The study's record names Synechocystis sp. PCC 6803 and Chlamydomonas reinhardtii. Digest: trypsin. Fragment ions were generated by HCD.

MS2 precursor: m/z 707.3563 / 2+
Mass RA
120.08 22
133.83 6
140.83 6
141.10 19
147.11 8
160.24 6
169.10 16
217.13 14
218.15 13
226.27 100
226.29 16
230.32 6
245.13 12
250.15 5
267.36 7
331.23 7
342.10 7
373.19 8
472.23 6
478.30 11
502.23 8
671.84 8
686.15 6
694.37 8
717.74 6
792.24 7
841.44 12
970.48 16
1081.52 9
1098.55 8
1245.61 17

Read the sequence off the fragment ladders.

Precursor m/z 707.3563 at 2+ works out to 1412.698 Da neutral mass.

The y series is read from the C-terminus and starts from water plus a proton (19.018):
y1 147.11: +128.09 = K
y2 218.15: +71.04 = A
y3 331.23: +113.08 = L/I
y4 478.30: +147.07 = F
y6 694.37: +216.07 = maybe D + T, or E + S; order not shown
y7 841.44: +147.07 = F
y8 970.48: +129.04 = E
y9 1098.55: +128.07 = Q
y10 1245.61: +147.06 = F
From the final y ion to the whole peptide (MH+): 168.10 = maybe A + P; order not shown

Together the steps give <gap 168.10>FQEF<gap 216.07>FLAK, with each open stretch written as its mass. L is written for L/I.

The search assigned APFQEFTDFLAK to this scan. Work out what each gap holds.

168.10 Da is AP, whose residues add up to 168.090.
216.07 Da is TD, whose residues add up to 216.075.
The peptide's calculated mass is 1412.698 Da.

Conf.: 0.99
Ions assigned:
120.08,imm F
141.10,a2
1245.61,y10
970.48,y8
169.10,b2
217.13,internal-PF-CO
218.15,y2
841.44,y7
245.13,internal-PF
478.30,y4
1081.52,y9-NH3
694.37,y6
671.84,y11^2
1098.55,y9
502.23,internal-PFQE
373.19,internal-PFQ
147.11,y1
331.23,y3